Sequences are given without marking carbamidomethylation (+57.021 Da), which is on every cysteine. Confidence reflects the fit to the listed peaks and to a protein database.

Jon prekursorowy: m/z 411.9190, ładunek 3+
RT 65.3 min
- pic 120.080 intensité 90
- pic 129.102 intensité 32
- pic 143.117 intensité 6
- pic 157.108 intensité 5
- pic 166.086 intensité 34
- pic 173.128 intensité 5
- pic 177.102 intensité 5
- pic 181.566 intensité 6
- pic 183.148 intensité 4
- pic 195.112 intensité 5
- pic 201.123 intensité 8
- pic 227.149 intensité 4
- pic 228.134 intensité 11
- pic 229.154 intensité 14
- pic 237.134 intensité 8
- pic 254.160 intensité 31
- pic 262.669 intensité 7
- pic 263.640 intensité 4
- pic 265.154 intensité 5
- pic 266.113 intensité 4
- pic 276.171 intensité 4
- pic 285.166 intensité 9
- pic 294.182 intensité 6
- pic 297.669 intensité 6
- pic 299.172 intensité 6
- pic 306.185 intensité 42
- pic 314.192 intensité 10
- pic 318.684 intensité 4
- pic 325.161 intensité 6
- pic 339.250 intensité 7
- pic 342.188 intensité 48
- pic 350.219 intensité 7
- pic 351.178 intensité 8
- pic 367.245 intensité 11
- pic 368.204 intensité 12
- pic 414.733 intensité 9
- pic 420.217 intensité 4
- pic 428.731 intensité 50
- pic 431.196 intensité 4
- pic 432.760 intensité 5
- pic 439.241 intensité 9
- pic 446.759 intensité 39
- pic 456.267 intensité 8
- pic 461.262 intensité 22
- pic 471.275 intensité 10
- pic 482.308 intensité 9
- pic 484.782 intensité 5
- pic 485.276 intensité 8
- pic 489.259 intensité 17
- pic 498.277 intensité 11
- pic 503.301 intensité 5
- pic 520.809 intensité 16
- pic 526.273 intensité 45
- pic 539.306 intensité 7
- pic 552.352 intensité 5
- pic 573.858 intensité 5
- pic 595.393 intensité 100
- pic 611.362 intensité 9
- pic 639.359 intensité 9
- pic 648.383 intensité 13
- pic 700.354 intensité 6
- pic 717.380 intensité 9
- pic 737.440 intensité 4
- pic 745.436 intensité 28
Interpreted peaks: y2 at 229.154 | b5^2 at 263.640 | int. QGL at 299.172 | int. RQG at 342.188 | int. LPR at 367.245 | int. PRQG at 439.241 | b8^2 at 446.759 | a5 at 498.277 | b9^2 at 503.301 | b5 at 526.273 | y10^2 at 573.858 | y5 at 595.393 | a6 at 611.362 | b6 at 639.359
Peptide: SPRQGLPRIPL 99%
Mods: none
Chemical formula: C55H96N18O14
Monoisotopic mass: 1232.7353 Da
Intensity explained: 33%
Backbone bonds with an ion: 5 of 10
Protein match: E3 ubiquitin-protein ligase MIB2 (MIB2, Q96AX9)
Position in protein: 144-154

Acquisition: The origin of the sample is Homo sapiens. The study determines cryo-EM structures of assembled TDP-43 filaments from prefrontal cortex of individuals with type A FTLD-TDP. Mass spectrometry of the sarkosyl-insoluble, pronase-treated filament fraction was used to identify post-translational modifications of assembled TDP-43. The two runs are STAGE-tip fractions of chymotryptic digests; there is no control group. The digesting enzyme was chymotrypsin. Which instrument and fragmentation? Orbitrap Eclipse and HCD.